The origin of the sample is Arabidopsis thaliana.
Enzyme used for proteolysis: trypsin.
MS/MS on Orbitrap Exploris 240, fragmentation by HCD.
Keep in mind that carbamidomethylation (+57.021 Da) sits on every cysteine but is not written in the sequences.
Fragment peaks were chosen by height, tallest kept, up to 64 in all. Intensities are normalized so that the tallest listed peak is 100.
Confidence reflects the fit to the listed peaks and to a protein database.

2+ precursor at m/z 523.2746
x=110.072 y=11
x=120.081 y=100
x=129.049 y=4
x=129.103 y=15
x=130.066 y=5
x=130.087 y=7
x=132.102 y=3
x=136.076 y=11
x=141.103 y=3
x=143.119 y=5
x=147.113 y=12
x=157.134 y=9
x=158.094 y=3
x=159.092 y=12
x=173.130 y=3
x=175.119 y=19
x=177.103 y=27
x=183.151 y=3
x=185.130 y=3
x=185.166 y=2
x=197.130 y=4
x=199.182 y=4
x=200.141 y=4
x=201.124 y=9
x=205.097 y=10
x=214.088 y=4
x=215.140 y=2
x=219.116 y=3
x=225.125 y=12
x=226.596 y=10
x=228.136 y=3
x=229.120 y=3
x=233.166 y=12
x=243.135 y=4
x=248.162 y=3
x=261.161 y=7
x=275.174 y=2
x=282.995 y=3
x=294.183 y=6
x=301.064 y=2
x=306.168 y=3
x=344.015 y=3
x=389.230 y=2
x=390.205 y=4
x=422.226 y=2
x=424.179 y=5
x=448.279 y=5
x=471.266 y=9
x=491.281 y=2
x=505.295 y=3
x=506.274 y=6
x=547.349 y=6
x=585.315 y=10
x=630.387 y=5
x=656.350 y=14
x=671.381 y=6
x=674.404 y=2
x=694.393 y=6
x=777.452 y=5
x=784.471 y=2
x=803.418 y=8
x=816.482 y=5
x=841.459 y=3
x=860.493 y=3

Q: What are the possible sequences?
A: GFFM[Oxidation]VSLTK
How sure: 99%

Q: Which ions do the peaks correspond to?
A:
120.081  Imm-F
129.103  y1-H2O
130.087  y1-NH3
147.113  y1
177.103  a2
205.097  b2
248.162  y2
448.279  y4
491.281  precursor-CH4SO^2+
547.349  y5
630.387  y6-CH4SO
694.393  y6
777.452  y7-CH4SO
841.459  y7